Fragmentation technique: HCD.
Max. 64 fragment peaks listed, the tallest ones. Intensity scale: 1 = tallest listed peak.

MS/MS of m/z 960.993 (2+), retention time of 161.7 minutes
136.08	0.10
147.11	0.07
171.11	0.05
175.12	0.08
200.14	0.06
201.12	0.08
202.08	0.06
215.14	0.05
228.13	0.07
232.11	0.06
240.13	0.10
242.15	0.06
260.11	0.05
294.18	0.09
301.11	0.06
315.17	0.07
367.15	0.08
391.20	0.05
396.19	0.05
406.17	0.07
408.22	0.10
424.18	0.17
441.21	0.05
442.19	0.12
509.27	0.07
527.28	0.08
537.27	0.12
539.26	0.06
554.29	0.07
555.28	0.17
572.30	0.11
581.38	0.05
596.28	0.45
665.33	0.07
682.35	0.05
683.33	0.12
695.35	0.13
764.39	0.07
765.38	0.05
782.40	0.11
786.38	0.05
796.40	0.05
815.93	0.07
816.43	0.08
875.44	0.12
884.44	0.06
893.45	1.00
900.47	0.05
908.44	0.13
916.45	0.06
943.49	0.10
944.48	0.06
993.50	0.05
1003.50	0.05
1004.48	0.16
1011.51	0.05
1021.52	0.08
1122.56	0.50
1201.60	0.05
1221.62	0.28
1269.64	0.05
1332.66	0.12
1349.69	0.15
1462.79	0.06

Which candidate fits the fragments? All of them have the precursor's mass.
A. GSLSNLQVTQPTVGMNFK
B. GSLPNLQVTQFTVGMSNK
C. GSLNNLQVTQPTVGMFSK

A - GSLSNLQVTQPTVGMNFK.

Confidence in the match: 99%
Peak labels: y1+ = 147.11, y2+ = 294.18, y3+ = 408.22, y4+ = 539.26, y5+ = 596.28, y6+ = 695.35, y7+ = 796.40, y8+ = 893.45, y9+ = 1021.52, y10+ = 1122.56, y11+ = 1221.62, y12+ = 1349.69, b6+ = 572.30, y3-NH3+ = 391.20, y8-H2O+ = 875.44, y9-H2O+ = 1003.50, y9-NH3+ = 1004.48, y12-NH3+ = 1332.66, b3-H2O+ = 240.13, b5-H2O+ = 441.21, b5-NH3+ = 442.19, b6-H2O+ = 554.29, b6-NH3+ = 555.28, b7-H2O+ = 682.35, b7-NH3+ = 683.33, b8-NH3+ = 782.40, b10-NH3+ = 1011.51, internal-NL-CO = 200.14, internal-SL = 201.12, internal-SN = 202.08, internal-NL = 228.13, internal-LQ = 242.15, internal-LSN = 315.17